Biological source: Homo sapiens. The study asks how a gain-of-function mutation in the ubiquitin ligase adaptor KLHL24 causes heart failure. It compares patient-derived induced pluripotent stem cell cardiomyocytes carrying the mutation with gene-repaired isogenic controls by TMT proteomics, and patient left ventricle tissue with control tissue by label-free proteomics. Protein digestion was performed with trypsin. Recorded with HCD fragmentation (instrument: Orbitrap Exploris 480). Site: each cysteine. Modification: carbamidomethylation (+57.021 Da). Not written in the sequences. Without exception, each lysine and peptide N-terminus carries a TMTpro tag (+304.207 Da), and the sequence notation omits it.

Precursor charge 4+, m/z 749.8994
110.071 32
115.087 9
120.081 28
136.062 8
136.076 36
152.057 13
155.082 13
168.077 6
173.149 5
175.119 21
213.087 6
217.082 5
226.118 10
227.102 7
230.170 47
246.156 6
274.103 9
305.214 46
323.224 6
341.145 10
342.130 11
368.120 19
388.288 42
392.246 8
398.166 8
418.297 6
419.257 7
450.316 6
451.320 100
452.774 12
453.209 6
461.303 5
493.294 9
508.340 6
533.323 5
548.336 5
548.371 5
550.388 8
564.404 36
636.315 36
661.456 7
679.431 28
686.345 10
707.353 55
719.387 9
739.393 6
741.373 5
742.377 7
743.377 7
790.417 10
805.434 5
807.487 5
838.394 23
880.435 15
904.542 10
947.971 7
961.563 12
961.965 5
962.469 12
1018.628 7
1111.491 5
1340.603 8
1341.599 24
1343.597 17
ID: SEDAMTGDTDKYLGPQDLK
Confidence in the match: 0.99
Lower-ranked matches: none found
Mods: only the fixed ones
Elemental formula: C111[13C]21H213N25[15N]6O44S
Mass error: +1.8 ppm
Bonds covered: 13 of 18
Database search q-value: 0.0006
Fragment ions: 136.076 is imm Y; 155.082 is int. GP; 217.082 is int. DT; 226.118 is int. PQ; 274.103 is int. TGD; 305.214 is intact tag; 341.145 is int. PQD; 392.246 is b1; 398.166 is int. GPQD; 451.320 is y1; 452.774 is y5^2+; 493.294 is a2; 548.336 is int. DK; 564.404 is y2; 636.315 is b3; 679.431 is y3; 707.353 is b4; 807.487 is y4; 838.394 is b5; 880.435 is b11^2+; 904.542 is y5; 961.563 is y6; 961.965 is b12^2+; 962.469 is b12^2+ isotope; 1111.491 is b8